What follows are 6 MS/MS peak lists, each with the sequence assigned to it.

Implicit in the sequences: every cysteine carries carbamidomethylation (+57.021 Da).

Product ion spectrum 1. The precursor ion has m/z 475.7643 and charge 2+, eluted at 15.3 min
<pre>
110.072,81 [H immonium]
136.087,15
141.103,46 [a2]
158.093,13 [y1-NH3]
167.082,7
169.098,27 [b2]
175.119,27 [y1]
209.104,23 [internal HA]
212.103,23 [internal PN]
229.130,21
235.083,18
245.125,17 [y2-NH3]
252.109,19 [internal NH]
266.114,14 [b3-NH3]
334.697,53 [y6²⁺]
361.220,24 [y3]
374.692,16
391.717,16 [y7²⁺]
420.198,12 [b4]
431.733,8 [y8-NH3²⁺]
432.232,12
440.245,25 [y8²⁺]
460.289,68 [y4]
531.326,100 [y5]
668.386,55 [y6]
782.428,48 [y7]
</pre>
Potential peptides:
#1 APNHAVVSR 99%

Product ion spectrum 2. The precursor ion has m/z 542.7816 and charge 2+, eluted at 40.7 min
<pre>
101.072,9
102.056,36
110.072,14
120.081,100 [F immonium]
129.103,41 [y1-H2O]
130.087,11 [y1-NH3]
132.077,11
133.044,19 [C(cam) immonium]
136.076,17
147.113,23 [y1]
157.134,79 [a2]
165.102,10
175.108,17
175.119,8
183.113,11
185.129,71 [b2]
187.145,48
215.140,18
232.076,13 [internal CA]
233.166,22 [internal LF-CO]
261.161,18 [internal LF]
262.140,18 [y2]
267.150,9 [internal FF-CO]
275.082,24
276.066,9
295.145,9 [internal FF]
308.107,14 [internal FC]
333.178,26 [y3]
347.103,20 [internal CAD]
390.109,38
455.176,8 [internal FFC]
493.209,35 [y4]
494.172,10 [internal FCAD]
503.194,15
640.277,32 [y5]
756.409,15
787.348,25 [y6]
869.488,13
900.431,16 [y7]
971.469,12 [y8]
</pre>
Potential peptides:
#1 IALFFCADK 99%

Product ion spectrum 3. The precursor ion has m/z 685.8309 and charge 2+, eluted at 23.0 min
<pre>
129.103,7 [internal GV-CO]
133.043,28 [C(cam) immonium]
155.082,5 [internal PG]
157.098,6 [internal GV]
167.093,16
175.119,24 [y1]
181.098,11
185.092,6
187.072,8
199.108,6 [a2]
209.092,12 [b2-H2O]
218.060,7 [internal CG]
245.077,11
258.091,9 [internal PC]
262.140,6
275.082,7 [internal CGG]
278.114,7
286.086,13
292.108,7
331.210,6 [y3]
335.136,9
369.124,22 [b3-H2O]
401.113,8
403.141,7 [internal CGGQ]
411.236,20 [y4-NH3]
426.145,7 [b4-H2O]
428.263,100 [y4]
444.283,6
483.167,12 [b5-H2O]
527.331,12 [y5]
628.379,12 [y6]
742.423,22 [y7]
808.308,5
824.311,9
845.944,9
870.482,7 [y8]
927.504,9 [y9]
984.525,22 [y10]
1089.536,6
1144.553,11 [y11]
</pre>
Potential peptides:
#1 EPCGGQNTVPGVR 99%

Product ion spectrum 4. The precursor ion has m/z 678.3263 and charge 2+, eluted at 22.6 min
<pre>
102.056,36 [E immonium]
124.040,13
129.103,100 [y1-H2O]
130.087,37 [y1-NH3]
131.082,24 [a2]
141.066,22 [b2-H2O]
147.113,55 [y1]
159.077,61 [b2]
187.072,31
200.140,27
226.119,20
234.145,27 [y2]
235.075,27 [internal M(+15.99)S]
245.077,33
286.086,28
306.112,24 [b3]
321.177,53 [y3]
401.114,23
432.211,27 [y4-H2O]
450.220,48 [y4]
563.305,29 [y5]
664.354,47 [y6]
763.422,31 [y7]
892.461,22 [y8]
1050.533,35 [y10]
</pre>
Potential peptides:
#1 TGM(+15.99)SAEVTIESSK 99%

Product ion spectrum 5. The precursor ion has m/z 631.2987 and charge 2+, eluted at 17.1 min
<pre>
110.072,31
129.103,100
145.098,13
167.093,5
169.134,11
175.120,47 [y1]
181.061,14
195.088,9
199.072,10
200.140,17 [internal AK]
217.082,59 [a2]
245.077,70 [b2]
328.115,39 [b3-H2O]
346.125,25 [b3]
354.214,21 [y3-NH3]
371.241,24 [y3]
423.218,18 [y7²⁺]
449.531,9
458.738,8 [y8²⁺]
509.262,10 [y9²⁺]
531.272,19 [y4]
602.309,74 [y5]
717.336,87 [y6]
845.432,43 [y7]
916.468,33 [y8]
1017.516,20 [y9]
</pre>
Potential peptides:
#1 DETAKDACPVR 99%

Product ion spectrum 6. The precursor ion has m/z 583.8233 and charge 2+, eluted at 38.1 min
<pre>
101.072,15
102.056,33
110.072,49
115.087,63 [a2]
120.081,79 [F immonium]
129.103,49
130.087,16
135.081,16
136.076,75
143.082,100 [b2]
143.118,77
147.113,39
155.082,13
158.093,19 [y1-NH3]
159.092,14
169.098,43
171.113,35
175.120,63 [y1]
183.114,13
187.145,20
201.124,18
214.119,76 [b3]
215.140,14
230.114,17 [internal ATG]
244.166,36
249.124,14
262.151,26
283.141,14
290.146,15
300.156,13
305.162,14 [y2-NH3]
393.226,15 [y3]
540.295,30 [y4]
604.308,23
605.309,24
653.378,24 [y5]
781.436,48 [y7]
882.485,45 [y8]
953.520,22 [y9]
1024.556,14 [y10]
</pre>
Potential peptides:
#1 AAAATGAIFAFR 99%

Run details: Species of origin: Equus caballus. Enzyme used for proteolysis: trypsin. Measurements were performed with Q Exactive as the instrument.